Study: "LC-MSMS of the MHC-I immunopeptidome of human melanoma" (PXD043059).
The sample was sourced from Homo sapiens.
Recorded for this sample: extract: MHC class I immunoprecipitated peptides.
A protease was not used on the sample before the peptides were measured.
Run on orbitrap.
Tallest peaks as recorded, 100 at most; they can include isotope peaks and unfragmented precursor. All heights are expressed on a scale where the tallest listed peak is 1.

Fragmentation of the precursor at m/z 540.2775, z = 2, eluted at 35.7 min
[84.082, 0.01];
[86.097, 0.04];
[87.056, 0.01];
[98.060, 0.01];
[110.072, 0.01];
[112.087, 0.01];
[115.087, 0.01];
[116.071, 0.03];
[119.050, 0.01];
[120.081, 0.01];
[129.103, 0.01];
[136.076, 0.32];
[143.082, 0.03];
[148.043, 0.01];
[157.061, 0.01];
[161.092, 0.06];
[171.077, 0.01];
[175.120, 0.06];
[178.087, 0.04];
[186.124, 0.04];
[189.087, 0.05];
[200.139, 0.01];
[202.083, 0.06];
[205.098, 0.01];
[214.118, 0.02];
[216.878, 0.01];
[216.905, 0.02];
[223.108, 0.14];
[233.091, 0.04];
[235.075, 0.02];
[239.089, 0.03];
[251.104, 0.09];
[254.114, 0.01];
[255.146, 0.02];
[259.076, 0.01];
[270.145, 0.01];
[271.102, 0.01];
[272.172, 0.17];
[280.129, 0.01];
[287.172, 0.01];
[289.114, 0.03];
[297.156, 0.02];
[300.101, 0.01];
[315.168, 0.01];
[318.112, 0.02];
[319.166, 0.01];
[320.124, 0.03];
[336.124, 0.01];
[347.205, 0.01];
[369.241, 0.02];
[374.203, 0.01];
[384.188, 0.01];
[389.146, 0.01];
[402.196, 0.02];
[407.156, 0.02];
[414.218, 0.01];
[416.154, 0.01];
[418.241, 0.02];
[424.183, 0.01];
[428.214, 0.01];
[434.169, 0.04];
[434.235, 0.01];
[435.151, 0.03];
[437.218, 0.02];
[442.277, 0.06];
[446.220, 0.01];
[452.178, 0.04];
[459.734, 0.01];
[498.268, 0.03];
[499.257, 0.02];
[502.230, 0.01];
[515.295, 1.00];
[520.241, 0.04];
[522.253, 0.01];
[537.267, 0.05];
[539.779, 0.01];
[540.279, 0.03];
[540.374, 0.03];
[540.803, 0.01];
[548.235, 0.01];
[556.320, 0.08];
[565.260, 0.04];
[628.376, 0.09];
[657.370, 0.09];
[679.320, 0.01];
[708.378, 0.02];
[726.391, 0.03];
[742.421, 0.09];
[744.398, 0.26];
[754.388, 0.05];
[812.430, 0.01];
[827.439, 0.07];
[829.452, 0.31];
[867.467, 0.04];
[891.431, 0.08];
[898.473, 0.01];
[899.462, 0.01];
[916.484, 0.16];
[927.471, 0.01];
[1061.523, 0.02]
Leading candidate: YSSNIPATAR
ID confidence: very strong, 99%
Other possibilities: none close
Modified residues: none
Formula: C46H74N14O16
Precursor error: -0.3 ppm
Share of listed intensity explained: 62%
Backbone bonds with an ion: 8 of 9
Taxon: Homo sapiens
Precursor neutral mass: 1078.540 Da
Fragment annotation:
86.097: immonium L/I
87.056: immonium N
112.087: immonium R-NH3
136.076: immonium Y
175.120: y1
202.083: internal SN
223.108: a2
233.091: b2-H2O
251.104: b2
270.145: internal PAT
271.102: internal SSN-H2O
289.114: internal SSN
297.156: internal SNI-H2O
315.168: internal SNI
320.124: b3-H2O
347.205: y3
402.196: internal SSNI
418.241: y4
424.183: a4
434.169: b4-H2O
435.151: b4-NH3
452.178: b4
498.268: y5-NH3
515.295: y5
537.267: a5
540.279: precursor++
548.235: b5-NH3
565.260: b5
628.376: y6
742.421: y7
812.430: y8-NH3
829.452: y8
898.473: y9-H2O
899.462: y9-NH3
916.484: y9